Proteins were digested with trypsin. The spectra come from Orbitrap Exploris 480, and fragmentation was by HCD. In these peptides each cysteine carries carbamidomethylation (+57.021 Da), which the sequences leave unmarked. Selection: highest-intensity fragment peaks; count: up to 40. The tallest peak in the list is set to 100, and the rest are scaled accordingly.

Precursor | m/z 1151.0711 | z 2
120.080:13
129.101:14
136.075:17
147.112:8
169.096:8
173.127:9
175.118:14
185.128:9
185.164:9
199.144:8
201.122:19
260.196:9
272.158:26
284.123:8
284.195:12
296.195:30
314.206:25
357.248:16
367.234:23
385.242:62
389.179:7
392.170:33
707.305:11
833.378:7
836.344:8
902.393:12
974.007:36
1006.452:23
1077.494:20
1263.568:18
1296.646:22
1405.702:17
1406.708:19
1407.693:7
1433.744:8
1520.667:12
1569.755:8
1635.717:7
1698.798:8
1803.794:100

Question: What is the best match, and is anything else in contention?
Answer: LSIAIPADQEWAGLESLDGCR
Conf.: strong
Competing matches: none

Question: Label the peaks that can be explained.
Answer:
175.12	y1
392.17	y3
707.31	y6
836.34	y7
1006.45	y9
1077.49	y10
1263.57	y11
1520.67	y13
1635.72	y14
1803.79	y16
902.39	y16++
201.12	b2
314.21	b3
385.24	b4
296.20	b3-H2O
367.23	b4-H2O
173.13	a2
357.25	a4
169.10	internal PA
185.13	internal IA
272.16	internal SIA
284.12	internal PAD

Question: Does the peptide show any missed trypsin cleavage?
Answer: None present.

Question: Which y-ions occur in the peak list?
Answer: y1, y3, y6, y7, y9, y10, y11, y13, y14 and y16.